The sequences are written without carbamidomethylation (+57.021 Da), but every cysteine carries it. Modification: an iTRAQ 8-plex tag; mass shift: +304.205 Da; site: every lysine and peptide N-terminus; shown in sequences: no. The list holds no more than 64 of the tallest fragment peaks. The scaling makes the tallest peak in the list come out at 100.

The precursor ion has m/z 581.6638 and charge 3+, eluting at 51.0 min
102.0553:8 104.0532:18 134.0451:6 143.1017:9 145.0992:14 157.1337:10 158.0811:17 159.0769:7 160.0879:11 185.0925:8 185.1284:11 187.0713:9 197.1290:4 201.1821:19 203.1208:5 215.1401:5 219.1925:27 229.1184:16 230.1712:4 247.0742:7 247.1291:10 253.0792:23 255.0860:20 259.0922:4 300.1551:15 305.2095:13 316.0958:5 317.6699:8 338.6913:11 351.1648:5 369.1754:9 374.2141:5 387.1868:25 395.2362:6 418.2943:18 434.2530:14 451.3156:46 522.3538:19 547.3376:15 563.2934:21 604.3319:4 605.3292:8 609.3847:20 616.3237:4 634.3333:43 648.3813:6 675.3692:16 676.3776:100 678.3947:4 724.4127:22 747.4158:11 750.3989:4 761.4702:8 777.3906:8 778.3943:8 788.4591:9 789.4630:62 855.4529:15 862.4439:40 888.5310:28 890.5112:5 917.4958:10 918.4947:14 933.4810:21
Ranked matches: {"LEEIVMDSAK": "secure"}
PTMs: only the fixed ones | Calculated mass: 1741.9745 Da | Precursor error: -2.9 ppm | Share of listed intensity explained: 41% | Protein match: Nucleolar protein 56 (C7M84_002987, A0A3R7PVJ6) | Location: 257-266 | Species: Penaeus vannamei
Explained peaks: 102.0553 = immonium E, 104.0532 = immonium M, 305.2095 = cleaved tag, 418.2943 = b1, 451.3156 = y1, 522.3538 = y2, 547.3376 = b2, 609.3847 = y3, 648.3813 = a3, 676.3776 = b3, 724.4127 = y4, 761.4702 = a4, 789.4630 = b4, 855.4529 = y5, 888.5310 = b5

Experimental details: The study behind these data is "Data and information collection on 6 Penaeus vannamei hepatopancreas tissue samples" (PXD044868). organism=Penaeus vannamei. Sample details: material: hepatopancreas; treatment: white spot syndrome virus infection; time: 12 h post infection. Cleavage enzyme: trypsin. Acquisition was done on Q Exactive HF.